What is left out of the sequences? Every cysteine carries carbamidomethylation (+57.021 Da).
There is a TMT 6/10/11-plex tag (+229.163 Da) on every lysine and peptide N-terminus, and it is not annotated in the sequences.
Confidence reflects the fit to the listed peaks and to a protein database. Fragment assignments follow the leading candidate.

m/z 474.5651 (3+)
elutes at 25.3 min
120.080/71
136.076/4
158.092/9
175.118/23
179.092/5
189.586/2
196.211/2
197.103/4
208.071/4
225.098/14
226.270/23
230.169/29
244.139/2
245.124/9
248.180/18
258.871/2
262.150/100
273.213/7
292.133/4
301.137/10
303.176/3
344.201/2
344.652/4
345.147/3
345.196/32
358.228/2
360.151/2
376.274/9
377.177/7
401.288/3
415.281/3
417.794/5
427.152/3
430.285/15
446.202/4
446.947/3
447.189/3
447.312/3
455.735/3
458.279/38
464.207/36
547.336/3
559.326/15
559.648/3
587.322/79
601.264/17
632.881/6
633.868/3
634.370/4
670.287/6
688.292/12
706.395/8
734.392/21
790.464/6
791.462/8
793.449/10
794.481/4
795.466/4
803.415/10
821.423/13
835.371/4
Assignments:
immonium F	120.080
y1-NH3	158.092
y1	175.118
internal SH-CO	197.103
internal SH	225.098
tag ion	230.169
y2-H2O	244.139
y2-NH3	245.124
y2	262.150
y5-H2O²⁺	292.133
y5²⁺	301.137
y6²⁺	344.652
b1	345.196
y3-NH3	360.151
y3	377.177
a2	430.285
y4-H2O	446.202
b2	458.279
y4	464.207
a3	559.326
b3	587.322
y5	601.264
y6-H2O	670.287
y6	688.292
a4	706.395
b4	734.392
b5-H2O	803.415
b5	821.423
y7	835.371
Assignment: DLEFSHSDSR, 0.99
Monoisotopic mass: 1420.6786 Da
Backbone bonds with an ion: 9 of 9
Source protein: SURP and G-patch domain-containing protein 2 (SUGP2, Q8IX01)
Residues: 110-119
Neutral mass: 1420.673 Da
Residues the ladder does not order: none

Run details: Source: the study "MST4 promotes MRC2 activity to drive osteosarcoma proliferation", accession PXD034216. This sample is of Homo sapiens origin. Experimental condition: strain: SaOS-2; material: osteosarcoma cells; tmt mix: MST4 overexpression and empty vector control, three replicates each. Digestion was done with trypsin. MS instrument: Orbitrap Fusion | fragmentation: HCD.